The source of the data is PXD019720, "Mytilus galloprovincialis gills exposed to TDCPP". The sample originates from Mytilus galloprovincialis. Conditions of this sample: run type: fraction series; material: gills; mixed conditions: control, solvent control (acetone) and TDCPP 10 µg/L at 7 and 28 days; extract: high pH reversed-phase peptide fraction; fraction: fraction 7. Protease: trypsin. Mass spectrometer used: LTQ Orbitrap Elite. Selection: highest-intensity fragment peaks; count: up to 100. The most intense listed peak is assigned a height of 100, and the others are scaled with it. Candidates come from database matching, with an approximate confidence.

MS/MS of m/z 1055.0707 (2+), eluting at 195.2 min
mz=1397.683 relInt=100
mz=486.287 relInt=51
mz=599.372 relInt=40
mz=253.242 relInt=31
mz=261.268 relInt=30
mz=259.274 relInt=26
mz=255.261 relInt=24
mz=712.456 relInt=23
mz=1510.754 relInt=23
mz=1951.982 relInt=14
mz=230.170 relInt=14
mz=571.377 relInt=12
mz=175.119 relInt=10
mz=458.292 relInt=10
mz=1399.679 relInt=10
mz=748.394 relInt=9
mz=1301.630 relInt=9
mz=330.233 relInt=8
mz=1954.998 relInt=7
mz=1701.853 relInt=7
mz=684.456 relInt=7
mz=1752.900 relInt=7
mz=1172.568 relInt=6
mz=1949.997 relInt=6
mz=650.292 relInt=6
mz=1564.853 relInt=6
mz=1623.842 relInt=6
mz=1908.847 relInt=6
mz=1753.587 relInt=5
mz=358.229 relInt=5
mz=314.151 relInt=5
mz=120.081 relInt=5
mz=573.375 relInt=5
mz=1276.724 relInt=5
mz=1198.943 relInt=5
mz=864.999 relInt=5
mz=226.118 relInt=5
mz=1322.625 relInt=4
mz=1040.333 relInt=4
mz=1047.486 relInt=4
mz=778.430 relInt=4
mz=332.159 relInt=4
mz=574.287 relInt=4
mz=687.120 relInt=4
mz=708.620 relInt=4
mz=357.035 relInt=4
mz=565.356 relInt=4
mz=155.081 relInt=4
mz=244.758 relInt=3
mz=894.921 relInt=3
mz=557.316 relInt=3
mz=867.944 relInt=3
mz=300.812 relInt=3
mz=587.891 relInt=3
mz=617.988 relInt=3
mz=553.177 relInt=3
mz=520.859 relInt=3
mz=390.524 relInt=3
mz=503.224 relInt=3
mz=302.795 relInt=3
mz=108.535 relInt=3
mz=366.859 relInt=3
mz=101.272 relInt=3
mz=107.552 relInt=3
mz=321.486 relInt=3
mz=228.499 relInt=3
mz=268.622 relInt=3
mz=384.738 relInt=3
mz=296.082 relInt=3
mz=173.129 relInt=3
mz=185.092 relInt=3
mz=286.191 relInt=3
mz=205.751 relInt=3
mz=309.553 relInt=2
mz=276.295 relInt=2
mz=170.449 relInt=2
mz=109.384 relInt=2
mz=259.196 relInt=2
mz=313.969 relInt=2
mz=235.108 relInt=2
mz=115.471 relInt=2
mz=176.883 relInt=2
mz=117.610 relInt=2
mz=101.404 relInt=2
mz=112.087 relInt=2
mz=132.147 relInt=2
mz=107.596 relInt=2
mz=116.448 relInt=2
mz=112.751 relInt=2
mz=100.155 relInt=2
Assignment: [TMT6plex]-GAQLLPGAYNFPSFLER
Certainty: probable, 90%
Modifications: a TMT 6/10/11-plex tag on the N-terminus
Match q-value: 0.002
Order not shown by the fragments: G1-A2, P6-A8, Y9-F11, P12-E16
Peak identities: 175.119 y1 +R, 748.394 y6, 1172.568 y9 +YNF, 1397.683 y12 +PGA, 1510.754 y13 +L, 1623.842 y14 +L, 358.229 b2 +[TMT6plex]-GA, 486.287 b3 +Q, 599.372 b4 +L, 712.456 b5 +L, 867.944 y15-NH3^2+, 259.196 a1, 330.233 a2, 458.292 a3, 571.377 a4, 684.456 a5, 155.081 int(PG), 185.092 int(PS), 226.118 int(PGA), 235.108 int(AY), 314.151 int(FPS-H2O), 332.159 int(FPS), 503.224 int(PGAYN), 574.287 int(PSFLE), 650.292 int(PGAYNF), 112.087 imm. R-NH3, 120.081 imm. F, 230.170 tag ion